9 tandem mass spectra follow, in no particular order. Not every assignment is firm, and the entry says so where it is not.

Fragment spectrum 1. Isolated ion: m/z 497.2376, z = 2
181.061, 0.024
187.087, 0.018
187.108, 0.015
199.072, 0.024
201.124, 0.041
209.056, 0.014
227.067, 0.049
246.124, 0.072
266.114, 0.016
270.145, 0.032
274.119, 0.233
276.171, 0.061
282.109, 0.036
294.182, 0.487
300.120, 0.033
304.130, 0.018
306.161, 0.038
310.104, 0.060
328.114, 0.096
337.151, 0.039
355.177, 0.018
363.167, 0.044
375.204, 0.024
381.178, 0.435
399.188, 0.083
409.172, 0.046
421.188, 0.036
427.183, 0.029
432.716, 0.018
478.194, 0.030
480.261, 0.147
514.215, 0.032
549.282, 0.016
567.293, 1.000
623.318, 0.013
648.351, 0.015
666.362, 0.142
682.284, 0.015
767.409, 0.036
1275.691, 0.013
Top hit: unassigned
Observed mass: 992.461 Da

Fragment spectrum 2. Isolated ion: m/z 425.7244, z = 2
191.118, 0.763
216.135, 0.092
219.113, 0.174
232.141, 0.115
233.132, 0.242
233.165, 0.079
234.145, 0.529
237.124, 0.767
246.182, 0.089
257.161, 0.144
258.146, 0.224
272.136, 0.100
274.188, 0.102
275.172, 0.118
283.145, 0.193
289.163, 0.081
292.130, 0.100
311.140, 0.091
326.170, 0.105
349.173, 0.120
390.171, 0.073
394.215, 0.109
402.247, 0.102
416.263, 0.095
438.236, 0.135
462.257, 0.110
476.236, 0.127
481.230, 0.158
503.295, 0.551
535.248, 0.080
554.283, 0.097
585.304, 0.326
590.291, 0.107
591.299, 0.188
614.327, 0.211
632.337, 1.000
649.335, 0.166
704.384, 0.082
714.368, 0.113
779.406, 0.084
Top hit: AFETLNR - probable, 95%
Formula: C37H59N11O12
Error: -0.3 ppm
Bonds covered: 5 of 6
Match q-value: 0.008
Observed mass: 849.434 Da
Assigned peaks:
a2	191.118
b2	219.113
y2-NH3	272.136
y2	289.163
y3	402.247
y4	503.295
y5-H2O	614.327
y5	632.337
y6	779.406

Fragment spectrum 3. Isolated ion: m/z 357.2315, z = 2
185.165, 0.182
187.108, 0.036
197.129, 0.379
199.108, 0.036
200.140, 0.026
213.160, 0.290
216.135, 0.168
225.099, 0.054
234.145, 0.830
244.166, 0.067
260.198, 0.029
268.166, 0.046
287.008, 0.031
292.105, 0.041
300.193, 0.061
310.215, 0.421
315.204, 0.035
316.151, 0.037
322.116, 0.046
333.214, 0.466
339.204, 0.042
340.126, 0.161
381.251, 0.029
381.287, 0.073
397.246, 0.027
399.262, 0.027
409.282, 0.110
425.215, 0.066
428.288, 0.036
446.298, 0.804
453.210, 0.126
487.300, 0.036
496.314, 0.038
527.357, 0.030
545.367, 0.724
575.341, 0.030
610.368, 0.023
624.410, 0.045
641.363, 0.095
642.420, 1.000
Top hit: APVLVSK - probable, 90%
Formula: C33H60N8O9
Error: +0.2 ppm
Bonds covered: 5 of 6
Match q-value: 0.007
Observed mass: 712.448 Da
Assigned peaks:
int VL-CO	185.165
int VS	187.108
int PV	197.129
int VL	213.160
y2-H2O	216.135
y2	234.145
b3	268.166
int LVS	300.193
int PVL	310.215
y3-H2O	315.204
y3	333.214
b4	381.251
int VLVS	399.262
int PVLV	409.282
y4-H2O	428.288
y4	446.298
int PVLVS	496.314
y5-H2O	527.357
y5	545.367
y6-H2O	624.410
y6	642.420

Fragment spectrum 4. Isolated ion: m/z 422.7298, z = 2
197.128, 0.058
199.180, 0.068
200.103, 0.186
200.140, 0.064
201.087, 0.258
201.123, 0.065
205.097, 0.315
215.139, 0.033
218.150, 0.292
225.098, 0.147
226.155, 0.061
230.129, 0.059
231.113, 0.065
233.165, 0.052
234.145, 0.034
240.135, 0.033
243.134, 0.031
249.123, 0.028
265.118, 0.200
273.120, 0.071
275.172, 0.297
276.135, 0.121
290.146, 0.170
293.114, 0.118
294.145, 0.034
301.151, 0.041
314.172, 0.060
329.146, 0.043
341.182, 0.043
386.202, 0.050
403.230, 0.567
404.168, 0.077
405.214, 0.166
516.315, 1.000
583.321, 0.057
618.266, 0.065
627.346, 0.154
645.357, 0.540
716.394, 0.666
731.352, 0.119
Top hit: GAAELLDR - probable, 95%
Formula: C35H61N11O13
Error: +0.0 ppm
Bonds covered: 5 of 7
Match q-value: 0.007
Observed mass: 843.445 Da
Assigned peaks:
b3	200.103
int AE	201.087
int EL-CO	215.139
int EL	243.134
y2-NH3	273.120
y2	290.146
a4	301.151
int AEL	314.172
b4	329.146
y3-NH3	386.202
y3	403.230
y4	516.315
y5-H2O	627.346
y5	645.357
y6	716.394

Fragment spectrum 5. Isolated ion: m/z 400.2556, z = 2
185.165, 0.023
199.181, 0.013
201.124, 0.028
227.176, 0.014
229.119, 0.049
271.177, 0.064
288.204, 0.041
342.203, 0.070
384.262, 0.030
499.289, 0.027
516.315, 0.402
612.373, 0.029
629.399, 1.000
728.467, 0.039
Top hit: AVLDLLR - favoured, 75% / AVLDILR - outside chance, 15%
The sequence fits with Ile and with Leu.
Observed mass: 798.497 Da
Assigned peaks (top candidate):
int LL-CO	199.181
int LD-CO	201.124
int LL	227.176
int LD	229.119
y2-NH3	271.177
y2	288.204
int LDL	342.203
y3-NH3	384.262
y4-NH3	499.289
y4	516.315
y5-NH3	612.373
y5	629.399
y6	728.467

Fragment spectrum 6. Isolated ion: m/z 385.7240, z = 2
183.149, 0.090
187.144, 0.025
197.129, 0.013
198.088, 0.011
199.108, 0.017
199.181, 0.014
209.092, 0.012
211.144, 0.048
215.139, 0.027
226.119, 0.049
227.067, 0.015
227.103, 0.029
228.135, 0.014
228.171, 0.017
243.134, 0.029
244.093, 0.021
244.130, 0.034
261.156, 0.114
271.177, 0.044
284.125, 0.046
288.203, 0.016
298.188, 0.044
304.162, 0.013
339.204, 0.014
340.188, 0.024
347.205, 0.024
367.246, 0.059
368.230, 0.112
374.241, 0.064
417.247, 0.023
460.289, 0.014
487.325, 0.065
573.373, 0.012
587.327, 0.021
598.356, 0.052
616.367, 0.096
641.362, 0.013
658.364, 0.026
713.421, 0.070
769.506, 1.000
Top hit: GPELLNK - probable, 90% / GPEILNK - outside chance, 5%
The sequence fits with Ile and with Leu.
Formula: C34H59N9O11
Error: +0.1 ppm
Bonds covered: 5 of 6
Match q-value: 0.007
Observed mass: 769.433 Da
Assigned peaks (top candidate):
y2-NH3	244.130
y2	261.156
b3	284.125
int PEL	340.188
y3	374.241
y4	487.325
y5-H2O	598.356
y5	616.367
y6	713.421

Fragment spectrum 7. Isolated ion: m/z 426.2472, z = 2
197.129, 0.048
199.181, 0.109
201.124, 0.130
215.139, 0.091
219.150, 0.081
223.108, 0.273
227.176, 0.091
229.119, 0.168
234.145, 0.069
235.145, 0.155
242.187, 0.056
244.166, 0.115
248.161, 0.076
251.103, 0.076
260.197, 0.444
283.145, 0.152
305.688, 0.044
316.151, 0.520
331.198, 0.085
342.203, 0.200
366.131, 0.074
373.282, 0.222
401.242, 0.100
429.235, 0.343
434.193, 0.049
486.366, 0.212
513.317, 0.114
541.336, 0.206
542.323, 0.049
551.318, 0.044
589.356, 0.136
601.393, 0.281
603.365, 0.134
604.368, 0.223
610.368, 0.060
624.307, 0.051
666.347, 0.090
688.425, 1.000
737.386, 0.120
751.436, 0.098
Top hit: YSDILLK - probable, 90%
Formula: C40H66N8O12
Error: -0.2 ppm
Bonds covered: 5 of 6
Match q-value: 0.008
Observed mass: 850.480 Da
Assigned peaks:
a2	223.108
y2-H2O	242.187
b2	251.103
y2	260.197
int SDI	316.151
int DIL	342.203
b3	366.131
y3	373.282
int SDIL	429.235
y4	486.366
y5	601.393
y6	688.425

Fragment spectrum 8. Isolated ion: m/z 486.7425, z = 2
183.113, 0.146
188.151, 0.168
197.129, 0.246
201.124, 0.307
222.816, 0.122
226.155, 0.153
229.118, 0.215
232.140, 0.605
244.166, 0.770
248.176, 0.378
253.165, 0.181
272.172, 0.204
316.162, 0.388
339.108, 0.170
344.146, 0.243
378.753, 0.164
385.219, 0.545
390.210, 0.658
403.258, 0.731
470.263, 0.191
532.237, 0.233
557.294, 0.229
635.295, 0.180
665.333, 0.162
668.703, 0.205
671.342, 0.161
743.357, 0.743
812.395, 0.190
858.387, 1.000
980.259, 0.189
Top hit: none found
Observed mass: 971.470 Da

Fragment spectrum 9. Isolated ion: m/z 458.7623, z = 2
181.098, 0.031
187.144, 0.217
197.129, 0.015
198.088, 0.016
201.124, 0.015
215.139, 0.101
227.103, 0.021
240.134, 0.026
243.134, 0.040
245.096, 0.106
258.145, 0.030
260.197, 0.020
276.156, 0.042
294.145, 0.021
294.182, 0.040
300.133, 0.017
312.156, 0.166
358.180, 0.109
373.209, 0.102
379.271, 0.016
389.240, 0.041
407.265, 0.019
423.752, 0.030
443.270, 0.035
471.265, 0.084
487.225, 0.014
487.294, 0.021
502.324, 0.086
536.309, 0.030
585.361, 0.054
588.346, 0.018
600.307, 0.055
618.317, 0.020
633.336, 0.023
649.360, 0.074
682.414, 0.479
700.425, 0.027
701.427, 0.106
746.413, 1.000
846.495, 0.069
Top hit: GIPM[+15.9949]LIEK - probable, 95%
Formula: C41H73N9O12S
Error: +0.1 ppm
Bonds covered: 5 of 7
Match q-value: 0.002
Observed mass: 915.510 Da
Assigned peaks:
y2-H2O	258.145
y2	276.156
int IPM[+15.9949]	358.180
y3	389.240
int IPM[+15.9949]L	471.265
y4	502.324
y5-CH4SO	585.361
int PM[+15.9949]LIE	600.307
y5	649.360
y6-CH4SO	682.414
y6	746.413

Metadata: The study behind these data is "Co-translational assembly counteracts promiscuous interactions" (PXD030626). Material from Saccharomyces cerevisiae was analysed. Strep-Tactin affinity pull-down eluates reduced (TCEP), alkylated (IAA), S-trap tryptic digestion, OASIS desalting; nano-LC C18 (50 cm) 90 min gradient, data-dependent HCD on Orbitrap Fusion Lumos. Proteolysis was carried out with trypsin. Note that the instrument was Orbitrap Fusion Lumos. Charge deconvolution was applied to those fragments whose charge was readable.